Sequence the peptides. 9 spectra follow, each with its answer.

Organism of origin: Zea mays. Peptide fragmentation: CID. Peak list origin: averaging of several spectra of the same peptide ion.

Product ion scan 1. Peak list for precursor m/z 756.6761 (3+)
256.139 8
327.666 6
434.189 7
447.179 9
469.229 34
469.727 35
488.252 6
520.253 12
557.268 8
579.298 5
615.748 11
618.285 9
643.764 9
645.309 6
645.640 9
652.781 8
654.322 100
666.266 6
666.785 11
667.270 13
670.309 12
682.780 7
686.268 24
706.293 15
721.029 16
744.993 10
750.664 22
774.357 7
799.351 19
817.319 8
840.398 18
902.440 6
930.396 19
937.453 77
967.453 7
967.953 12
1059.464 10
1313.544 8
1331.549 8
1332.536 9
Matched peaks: 327.666 is y6++, 469.229 is y8++, 469.727 is y8++ isotope, 557.268 is y5, 654.322 is y6, 686.268 is b6, 750.664 is parent-H2O+++, 799.351 is b7, 840.398 is y7, 930.396 is b8, 937.453 is y8, 1313.544 is b12-H2O, 1331.549 is b12, 1332.536 is b12 isotope
Interpretation: TPDEGWIMQDGTPWPGNNPR
Estimated probability: 90%
Calculated monoisotopic mass: 2267.0066 Da; Matched intensity: 62%; Residues whose order the peaks leave open: T1-W6, Q9-T12, G16-R20

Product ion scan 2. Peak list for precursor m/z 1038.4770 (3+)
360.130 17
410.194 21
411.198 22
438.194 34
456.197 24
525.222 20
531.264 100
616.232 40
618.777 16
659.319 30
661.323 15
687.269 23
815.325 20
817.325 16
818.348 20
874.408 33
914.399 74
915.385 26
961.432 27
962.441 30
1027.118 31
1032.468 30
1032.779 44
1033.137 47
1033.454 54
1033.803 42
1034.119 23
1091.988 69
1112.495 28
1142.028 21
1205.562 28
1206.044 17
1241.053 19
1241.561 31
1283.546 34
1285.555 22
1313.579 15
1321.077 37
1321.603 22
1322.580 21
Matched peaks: 360.130 is C(cam)AQ internal, 456.197 is b5-NH3, 531.264 is y4, 616.232 is b6-NH3, 659.319 is y5, 687.269 is b7-NH3, 815.325 is b8-NH3, 874.408 is y7, 914.399 is b9-NH3, 961.432 is y8, 962.441 is y8 isotope, 1032.468 is parent-H2O+++, 1032.779 is parent-NH3+++, 1091.988 is y19++, 1205.562 is y21++, 1206.044 is y21++ isotope, 1241.053 is y22++, 1241.561 is y22++ isotope, 1283.546 is b24-NH3++, 1321.077 is y23++
Interpretation: QTGSVC(cam)AQVSEAHPAQIDSWSSQQPMQR
Estimated probability: 90%
Calculated monoisotopic mass: 3112.4091 Da; Matched intensity: 58%; Residues whose order the peaks leave open: Q1-V5, Q8-V9, S10-W20, S22-Q23, P25-R28

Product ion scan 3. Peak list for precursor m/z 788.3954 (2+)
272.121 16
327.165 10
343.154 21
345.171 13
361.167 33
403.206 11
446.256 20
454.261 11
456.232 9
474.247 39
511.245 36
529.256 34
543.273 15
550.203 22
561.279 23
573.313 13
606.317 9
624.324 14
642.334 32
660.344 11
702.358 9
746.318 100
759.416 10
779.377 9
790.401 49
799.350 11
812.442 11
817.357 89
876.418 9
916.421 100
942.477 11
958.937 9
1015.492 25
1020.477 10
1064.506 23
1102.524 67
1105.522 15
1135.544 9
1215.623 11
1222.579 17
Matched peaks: 272.121 is b3-H2O, 343.154 is b4-H2O, 361.167 is b4, 446.256 is a5, 456.232 is b5-H2O, 474.247 is b5, 543.273 is b6-H2O, 550.203 is y4, 561.279 is b6, 642.334 is b7-H2O, 660.344 is b7, 746.318 is y6, 759.416 is b8, 779.377 is parent-H2O++, 812.442 is b9-H2O, 817.357 is y7, 916.421 is y8, 1015.492 is y9, 1102.524 is y10, 1215.623 is y11
Interpretation: STTAISVVAPVC(cam)YAH
Estimated probability: 99%
Calculated monoisotopic mass: 1574.7763 Da; Matched intensity: 67%; Residues whose order the peaks leave open: S1-A4, P10-V11, C12-H15

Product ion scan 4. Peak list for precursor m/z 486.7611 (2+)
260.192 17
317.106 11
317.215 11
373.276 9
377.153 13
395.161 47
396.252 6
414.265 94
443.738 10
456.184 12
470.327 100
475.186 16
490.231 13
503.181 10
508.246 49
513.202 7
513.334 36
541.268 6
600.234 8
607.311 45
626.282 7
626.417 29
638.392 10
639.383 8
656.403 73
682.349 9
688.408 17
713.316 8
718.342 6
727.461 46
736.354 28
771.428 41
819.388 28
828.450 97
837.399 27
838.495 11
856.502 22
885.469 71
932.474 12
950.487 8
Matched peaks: 260.192 is y2, 317.106 is b4, 373.276 is y3, 456.184 is GDWP internal, 470.327 is y4, 475.186 is a5, 503.181 is b5, 600.234 is b6, 639.383 is y5-NH3, 656.403 is y5, 713.316 is b7, 771.428 is y6, 828.450 is y7, 885.469 is y8
Interpretation: SGGDWPLLK
Estimated probability: 99%
Calculated monoisotopic mass: 971.5076 Da; Matched intensity: 45%; Residues whose order the peaks leave open: L8-K9

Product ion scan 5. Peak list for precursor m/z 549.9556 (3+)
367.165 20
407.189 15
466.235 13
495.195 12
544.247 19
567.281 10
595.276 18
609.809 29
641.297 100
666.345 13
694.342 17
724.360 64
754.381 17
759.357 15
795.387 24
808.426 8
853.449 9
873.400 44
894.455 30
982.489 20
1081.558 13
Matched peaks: 367.165 is TQH internal, 407.189 is y3, 466.235 is TQHV internal, 495.195 is PHME internal, 544.247 is y4, 567.281 is b5, 609.809 is y10++, 641.297 is y5, 666.345 is b6, 724.360 is y12++, 754.381 is y6, 795.387 is b7, 853.449 is y7, 894.455 is b8, 982.489 is y8, 1081.558 is y9
Interpretation: SITQHVEVIPHMEK
Estimated probability: 99%
Calculated monoisotopic mass: 1646.8450 Da; Matched intensity: 80%; Residues whose order the peaks leave open: S1-I2, T3-Q4, M12-K14

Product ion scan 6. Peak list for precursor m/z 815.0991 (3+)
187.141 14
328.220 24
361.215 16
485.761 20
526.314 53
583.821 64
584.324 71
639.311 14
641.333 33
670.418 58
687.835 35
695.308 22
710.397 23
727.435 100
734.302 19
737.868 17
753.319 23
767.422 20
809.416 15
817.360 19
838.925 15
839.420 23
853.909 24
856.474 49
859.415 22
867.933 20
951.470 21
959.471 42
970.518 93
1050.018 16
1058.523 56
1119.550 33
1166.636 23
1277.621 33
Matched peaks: 187.141 is a2, 328.220 is b3, 361.215 is y3, 485.761 is y9++, 526.314 is b5, 583.821 is y11++, 584.324 is y11++ isotope, 641.333 is y12++, 670.418 is y6, 710.397 is b7, 727.435 is y7, 767.422 is b8, 809.416 is parent-NH3+++, 838.925 is y16++, 839.420 is y16++ isotope, 856.474 is y8, 959.471 is y19++, 970.518 is y9, 1050.018 is y21-NH3++, 1058.523 is y21++, 1166.636 is y11, 1277.621 is b13
Interpretation: TILPTPSGPPNSDPVNEGPVLSVR
Estimated probability: 90%
Calculated monoisotopic mass: 2442.2755 Da; Matched intensity: 76%; Residues whose order the peaks leave open: T1-L3, P4-T5, P6-S7, P9-S12, P14-V15, P19-L21, S22-R24

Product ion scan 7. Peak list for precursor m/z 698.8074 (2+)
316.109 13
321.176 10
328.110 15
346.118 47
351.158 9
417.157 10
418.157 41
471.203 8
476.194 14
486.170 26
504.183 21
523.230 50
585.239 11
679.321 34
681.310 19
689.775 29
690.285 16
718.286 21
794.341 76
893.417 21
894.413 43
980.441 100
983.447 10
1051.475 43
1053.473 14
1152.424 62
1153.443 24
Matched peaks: 316.109 is DEA internal, 321.176 is y3, 328.110 is b3-H2O, 346.118 is b3, 417.157 is b4, 476.194 is a5, 486.170 is b5-H2O, 504.183 is b5, 523.230 is y5, 585.239 is b6-H2O, 679.321 is y7, 689.775 is parent-H2O++, 690.285 is parent-NH3++, 718.286 is b7, 794.341 is y8, 893.417 is y9, 980.441 is y10, 1051.475 is y11
Interpretation: TDEASVDGVSDSSK
Estimated probability: 99%
Calculated monoisotopic mass: 1395.6001 Da; Matched intensity: 71%; Residues whose order the peaks leave open: T1-E3, G8-V9, S10-D11, S12-K14

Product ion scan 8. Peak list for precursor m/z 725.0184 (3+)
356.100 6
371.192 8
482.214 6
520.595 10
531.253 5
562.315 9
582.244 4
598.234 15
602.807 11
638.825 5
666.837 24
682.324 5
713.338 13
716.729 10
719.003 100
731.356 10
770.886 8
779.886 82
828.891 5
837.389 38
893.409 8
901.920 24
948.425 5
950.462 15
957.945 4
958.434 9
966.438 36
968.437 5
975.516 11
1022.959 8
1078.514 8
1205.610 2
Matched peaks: 371.192 is b3, 482.214 is b4-H2O, 562.315 is y5, 598.234 is b5-NH3, 602.807 is y11++, 666.837 is y13++, 682.324 is y19+++, 719.003 is parent-H2O+++, 731.356 is y14++, 770.886 is y15-H2O++, 779.886 is y15++, 828.891 is y16-NH3++, 837.389 is y16++, 893.409 is y17-NH3++, 901.920 is y17++, 957.945 is y18-NH3++, 958.434 is y18-NH3++ isotope, 966.438 is y18++, 975.516 is y8, 1022.959 is y19++
Interpretation: QIEEDPEGAGTAHLYSVTQK
Estimated probability: 99%
Calculated monoisotopic mass: 2172.0335 Da; Matched intensity: 83%; Residues whose order the peaks leave open: G8-A9, G10-A12, H13-Y15, S16-K20

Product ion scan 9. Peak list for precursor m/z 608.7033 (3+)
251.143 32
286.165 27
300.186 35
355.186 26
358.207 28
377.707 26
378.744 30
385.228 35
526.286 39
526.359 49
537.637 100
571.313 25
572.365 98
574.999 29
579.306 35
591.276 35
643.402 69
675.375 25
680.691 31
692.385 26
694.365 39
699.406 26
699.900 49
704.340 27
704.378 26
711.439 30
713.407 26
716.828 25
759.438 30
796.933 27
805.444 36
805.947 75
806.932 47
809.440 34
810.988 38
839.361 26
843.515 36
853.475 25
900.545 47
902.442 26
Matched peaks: 300.186 is b3, 378.744 is y7++, 526.359 is b5, 572.365 is y5, 643.402 is y6, 711.439 is b8, 810.988 is y18-NH3++, 843.515 is y8, 900.545 is y9
Interpretation: SVLILGGAGGVGSLAIQLAK
Estimated probability: 90%
Calculated monoisotopic mass: 1823.0880 Da; Matched intensity: 29%; Residues whose order the peaks leave open: S1-L3, G6-A8, G9-V11, I16-K20